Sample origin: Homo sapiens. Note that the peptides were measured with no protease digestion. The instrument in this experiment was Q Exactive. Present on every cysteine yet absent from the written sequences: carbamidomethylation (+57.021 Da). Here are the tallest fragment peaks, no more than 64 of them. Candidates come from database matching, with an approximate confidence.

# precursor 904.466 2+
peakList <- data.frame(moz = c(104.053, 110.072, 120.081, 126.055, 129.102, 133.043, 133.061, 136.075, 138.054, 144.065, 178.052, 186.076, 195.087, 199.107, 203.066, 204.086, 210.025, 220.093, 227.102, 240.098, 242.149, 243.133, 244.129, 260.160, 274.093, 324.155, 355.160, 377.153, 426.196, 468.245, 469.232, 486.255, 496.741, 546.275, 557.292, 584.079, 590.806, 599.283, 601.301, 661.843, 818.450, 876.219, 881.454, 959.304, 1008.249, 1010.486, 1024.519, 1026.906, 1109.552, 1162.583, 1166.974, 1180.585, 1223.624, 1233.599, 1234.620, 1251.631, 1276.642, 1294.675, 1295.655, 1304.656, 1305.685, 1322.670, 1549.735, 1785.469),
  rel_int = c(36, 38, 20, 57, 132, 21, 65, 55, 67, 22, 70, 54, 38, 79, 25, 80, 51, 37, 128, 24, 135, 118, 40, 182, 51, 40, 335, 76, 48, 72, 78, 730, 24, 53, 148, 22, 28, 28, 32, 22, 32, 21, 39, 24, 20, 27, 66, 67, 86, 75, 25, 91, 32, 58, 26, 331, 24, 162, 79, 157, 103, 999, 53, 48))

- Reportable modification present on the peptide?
  The answer is no.

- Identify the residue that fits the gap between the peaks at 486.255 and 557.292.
  Subtraction gives 71.037, which matches the residue mass of alanine (A) (71.037).

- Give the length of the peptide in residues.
  The peptide has 17 residues.

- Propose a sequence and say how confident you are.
  EPLQARADEVAAAPEQI
Probability correct: 98%

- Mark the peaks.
  a2 at 199.107; b2 at 227.102; y2-H2O at 242.149; y2-NH3 at 243.133; y2 at 260.160; internal-PEQ at 355.160; internal-APEQ at 426.196; b4 at 468.245; y4-NH3 at 469.232; y4 at 486.255; b9-H2O²⁺ at 496.741; b10-H2O²⁺ at 546.275; y5 at 557.292; b11²⁺ at 590.806; b13²⁺ at 661.843; b8 at 881.454; b9 at 1010.486; b10 at 1109.552; b11-H2O at 1162.583; b11 at 1180.585; b12 at 1251.631; a13 at 1294.675; b13-H2O at 1304.656; b13 at 1322.670

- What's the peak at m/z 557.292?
  The peak at m/z 557.292 is assigned to y5, which represents the last 5 residues (APEQI), charge 1+.